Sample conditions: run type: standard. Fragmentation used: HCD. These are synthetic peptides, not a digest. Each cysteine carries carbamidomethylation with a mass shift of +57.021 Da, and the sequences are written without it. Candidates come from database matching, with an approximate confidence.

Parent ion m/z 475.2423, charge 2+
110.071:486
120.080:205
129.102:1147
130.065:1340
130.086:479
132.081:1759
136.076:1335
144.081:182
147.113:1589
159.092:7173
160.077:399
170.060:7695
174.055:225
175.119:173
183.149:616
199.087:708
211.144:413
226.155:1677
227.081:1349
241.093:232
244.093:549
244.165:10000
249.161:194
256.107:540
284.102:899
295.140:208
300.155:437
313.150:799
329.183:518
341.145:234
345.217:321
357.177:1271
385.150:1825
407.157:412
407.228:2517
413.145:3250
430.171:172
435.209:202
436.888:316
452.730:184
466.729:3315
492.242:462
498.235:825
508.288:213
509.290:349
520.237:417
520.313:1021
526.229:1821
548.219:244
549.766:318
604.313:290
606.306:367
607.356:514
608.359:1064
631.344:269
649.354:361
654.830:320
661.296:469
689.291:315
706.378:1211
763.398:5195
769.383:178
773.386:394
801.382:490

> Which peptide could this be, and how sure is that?
WGGEIYPK
Assignment confidence: very strong, 99%

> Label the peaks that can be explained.
* 147.113 = y1
* 244.165 = y2
* 407.228 = y3
* 520.313 = y4
* 649.354 = y5
* 706.378 = y6
* 763.398 = y7
* 430.171 = b4
* 129.102 = y1-H2O
* 130.086 = y1-NH3
* 226.155 = y2-H2O
* 631.344 = y5-H2O
* 466.729 = parent-NH3++
* 244.093 = int(GGE)
* 300.155 = int(GEI)
* 357.177 = int(GGEI)
* 136.076 = imm Y
* 159.092 = imm W

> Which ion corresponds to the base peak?
m/z 244.165 corresponds to y2, i.e. the last 2 residues (PK), charge 1+.

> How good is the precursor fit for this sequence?
The computed m/z is 475.2425; the error is therefore -0.5 ppm.

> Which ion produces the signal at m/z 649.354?
The peak at m/z 649.354 is assigned to y5, which represents the last 5 residues (EIYPK), charge 1+.